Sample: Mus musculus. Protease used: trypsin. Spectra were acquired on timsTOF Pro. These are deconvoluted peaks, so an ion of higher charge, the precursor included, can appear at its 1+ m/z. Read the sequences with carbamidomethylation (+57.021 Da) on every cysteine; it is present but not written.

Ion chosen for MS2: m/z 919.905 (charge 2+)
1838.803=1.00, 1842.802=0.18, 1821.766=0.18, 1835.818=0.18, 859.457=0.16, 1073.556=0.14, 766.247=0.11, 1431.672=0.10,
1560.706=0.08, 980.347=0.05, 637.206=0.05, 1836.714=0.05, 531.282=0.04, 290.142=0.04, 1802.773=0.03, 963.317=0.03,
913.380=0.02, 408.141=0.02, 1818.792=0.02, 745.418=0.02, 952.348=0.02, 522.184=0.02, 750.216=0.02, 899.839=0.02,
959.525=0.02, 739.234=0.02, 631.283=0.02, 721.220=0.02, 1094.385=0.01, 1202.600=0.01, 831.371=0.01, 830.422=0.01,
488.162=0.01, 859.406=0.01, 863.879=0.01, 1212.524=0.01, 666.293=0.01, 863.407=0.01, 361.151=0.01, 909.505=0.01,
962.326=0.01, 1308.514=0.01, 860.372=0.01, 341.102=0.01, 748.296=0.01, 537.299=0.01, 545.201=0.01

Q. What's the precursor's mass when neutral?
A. 1837.795 Da = 2 × (m/z − 1.00728).

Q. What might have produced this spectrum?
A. DYENDEDVNK[hydroxyisobutyryl]QLDR
Confidence: probable
Other candidates: none in contention

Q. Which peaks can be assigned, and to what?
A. 290.142 [y2], 531.282 [y4], 745.418 [y5], 859.457 [y6], 1073.556 [y8], 1202.600 [y9], 1431.672 [y11], 1560.706 [y12], 408.141 [b3], 522.184 [b4], 637.206 [b5], 766.247 [b6], 980.347 [b8], 1094.385 [b9], 1308.514 [b10], 962.326 [b8-H2O], 963.317 [b8-NH3], 952.348 [a8], 1838.803 [precursor], 488.162 [ENDE internal]

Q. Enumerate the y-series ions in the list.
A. y2, y4, y5, y6, y8, y9, y11 and y12.

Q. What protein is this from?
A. Trafficking protein particle complex subunit 3 (Trappc3, O55013), residues 33 to 46.

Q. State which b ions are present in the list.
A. b3, b4, b5, b6, b8, b9 and b10.